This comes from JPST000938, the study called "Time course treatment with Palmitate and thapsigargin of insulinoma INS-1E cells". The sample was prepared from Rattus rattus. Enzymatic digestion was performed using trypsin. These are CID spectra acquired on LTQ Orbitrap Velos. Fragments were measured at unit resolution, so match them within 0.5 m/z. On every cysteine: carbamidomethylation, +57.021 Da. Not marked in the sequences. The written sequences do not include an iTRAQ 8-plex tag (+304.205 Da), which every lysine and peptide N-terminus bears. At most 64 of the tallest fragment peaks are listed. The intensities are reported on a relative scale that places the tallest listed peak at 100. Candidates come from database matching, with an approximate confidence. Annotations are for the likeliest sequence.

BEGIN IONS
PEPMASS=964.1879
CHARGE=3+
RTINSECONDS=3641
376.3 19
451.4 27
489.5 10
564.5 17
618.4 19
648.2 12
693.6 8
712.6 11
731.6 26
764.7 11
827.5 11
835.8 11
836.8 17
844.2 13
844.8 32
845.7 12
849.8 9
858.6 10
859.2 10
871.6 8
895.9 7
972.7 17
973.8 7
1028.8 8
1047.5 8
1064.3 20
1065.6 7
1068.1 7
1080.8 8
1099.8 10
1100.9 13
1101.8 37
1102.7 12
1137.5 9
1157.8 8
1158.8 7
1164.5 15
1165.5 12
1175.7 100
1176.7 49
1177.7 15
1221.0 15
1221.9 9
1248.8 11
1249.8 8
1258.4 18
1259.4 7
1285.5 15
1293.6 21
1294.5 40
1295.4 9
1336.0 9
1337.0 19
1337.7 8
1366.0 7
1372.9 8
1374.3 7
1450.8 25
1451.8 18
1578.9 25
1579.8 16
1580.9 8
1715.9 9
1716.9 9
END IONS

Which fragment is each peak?
376.3 [b1], 451.4 [y1], 489.5 [b2], 564.5 [y2], 618.4 [b3], 693.6 [y3], 731.6 [b4], 764.7 [y4], 844.8 [b5], 845.7 [b5+i], 858.6 [b12²⁺], 895.9 [y13²⁺], 972.7 [b6], 973.8 [b6+i], 1028.8 [b15²⁺], 1064.3 [b16²⁺], 1080.8 [y16²⁺], 1099.8 [b17²⁺], 1101.8 [b7], 1102.7 [b7+i], 1137.5 [y17²⁺], 1157.8 [y8-H2O], 1164.5 [b18²⁺], 1175.7 [y8], 1176.7 [y8+i], 1221.0 [b19²⁺], 1248.8 [b8], 1249.8 [b8+i], 1258.4 [y19²⁺], 1450.8 [b10], 1451.8 [b10+i], 1578.9 [b11], 1579.8 [b11+i], 1715.9 [b12], 1716.9 [b12+i]

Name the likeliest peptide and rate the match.
AIELLQEFSDQHPENAAEIK (99%)

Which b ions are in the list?
b1, b2, b3, b4, b5, b6, b7, b8, b10, b11, b12, b15, b16, b17, b18 and b19.

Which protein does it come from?
Signal recognition particle subunit SRP72 (rCG_57035, A6JCW4, Rattus norvegicus), residues 376 to 395; it is shared, with other genes numbering 2.

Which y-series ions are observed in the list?
y1, y2, y3, y4, y8, y13, y16, y17 and y19.